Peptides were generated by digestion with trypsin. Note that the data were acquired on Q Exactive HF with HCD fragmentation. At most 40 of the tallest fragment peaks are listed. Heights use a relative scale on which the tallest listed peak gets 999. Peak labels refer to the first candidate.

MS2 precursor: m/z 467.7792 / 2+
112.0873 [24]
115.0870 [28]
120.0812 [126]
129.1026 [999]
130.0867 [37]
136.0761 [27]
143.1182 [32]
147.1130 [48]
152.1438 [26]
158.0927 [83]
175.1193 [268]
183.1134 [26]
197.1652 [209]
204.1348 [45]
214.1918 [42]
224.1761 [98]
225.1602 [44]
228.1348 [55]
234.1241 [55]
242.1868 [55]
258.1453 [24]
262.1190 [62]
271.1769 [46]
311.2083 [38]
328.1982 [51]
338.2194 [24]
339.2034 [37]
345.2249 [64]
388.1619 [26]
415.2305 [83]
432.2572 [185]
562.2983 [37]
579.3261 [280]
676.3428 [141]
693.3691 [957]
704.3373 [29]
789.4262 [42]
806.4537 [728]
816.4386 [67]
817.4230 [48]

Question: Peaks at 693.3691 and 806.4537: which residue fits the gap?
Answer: The interval measures 113.0846 and matches leucine or isoleucine (L/I), residue mass 113.0841.

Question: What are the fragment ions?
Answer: 175.12 = y1 +R, 345.22 = y3 +GL, 432.26 = y4 +S, 579.33 = y5 +F, 693.37 = y6 +N, 806.45 = y7 +L, 242.19 = b2 +KL, 158.09 = y1-NH3, 271.18 = y2-NH3, 328.20 = y3-NH3, 415.23 = y4-NH3, 562.30 = y5-NH3, 676.34 = y6-NH3, 789.43 = y7-NH3, 224.18 = b2-H2O, 225.16 = b2-NH3, 338.22 = b3-H2O, 339.20 = b3-NH3, 214.19 = a2, 228.13 = int LN, 234.12 = int NF-CO, 258.15 = int SGL, 262.12 = int NF, 112.09 = immonium R-NH3, 120.08 = immonium F

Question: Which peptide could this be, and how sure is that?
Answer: KLNFSGLR
Confidence: 0.99

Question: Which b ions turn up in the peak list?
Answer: b2.

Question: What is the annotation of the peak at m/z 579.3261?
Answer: It is y5 at m/z 579.3261: the last 5 residues (FSGLR), charge 1+.

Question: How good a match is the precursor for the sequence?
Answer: Theoretical m/z 467.7771; mass error +4.5 ppm.